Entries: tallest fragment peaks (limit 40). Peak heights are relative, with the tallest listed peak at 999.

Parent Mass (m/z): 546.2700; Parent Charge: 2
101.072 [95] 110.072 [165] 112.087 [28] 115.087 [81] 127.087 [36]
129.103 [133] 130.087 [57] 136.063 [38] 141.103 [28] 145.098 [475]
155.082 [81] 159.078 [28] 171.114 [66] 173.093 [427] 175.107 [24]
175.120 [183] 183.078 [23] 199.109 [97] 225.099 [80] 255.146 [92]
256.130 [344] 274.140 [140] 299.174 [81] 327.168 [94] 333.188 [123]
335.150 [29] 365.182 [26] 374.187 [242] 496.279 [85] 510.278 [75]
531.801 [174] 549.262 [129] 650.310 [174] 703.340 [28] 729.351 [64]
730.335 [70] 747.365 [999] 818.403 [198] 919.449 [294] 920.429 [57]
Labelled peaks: 175.120 = y1 | 333.188 = y3 | 549.262 = y5 | 650.310 = y6 | 747.365 = y7 | 374.187 = y7 2+ | 818.403 = y8 | 919.449 = y9 | 173.093 = b2 | 274.140 = b3 | 729.351 = y7-H2O | 730.335 = y7-NH3 | 365.182 = y7-H2O 2+ | 155.082 = b2-H2O | 256.130 = b3-H2O | 327.168 = b4-H2O | 145.098 = a2 | 159.078 = internal GT | 171.114 = internal PT-CO | 199.109 = internal PT | 112.087 = immonium R-NH3
Potential peptides:
* TATAPTSEGTR [near certain, 99%]
Modifications: none; Precursor error: -0.0 ppm; Bonds covered: 7 of 10; From protein: prephenate dehydratase (NCU00409, U9W8M3); Residues: 5-15; Protein's organism: Neurospora crassa; Measured neutral mass: 1090.525 Da; Order not fixed by the main ion series: T1-A2, S7-E8, G9-T10

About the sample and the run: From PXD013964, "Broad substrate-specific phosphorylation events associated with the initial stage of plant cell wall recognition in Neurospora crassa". The sample analysed here came from Neurospora crassa. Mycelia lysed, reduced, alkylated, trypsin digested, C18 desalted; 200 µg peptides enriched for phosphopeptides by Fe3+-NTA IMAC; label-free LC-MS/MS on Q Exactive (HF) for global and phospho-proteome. Experimental condition: strain: FGSC 2489; genotype: wild type; medium: Vogel's salts, pre-grown on 2% sucrose; treatment: D-xylose; dose: 2 mM; time: 2 minute. Proteins were cut into peptides with trypsin.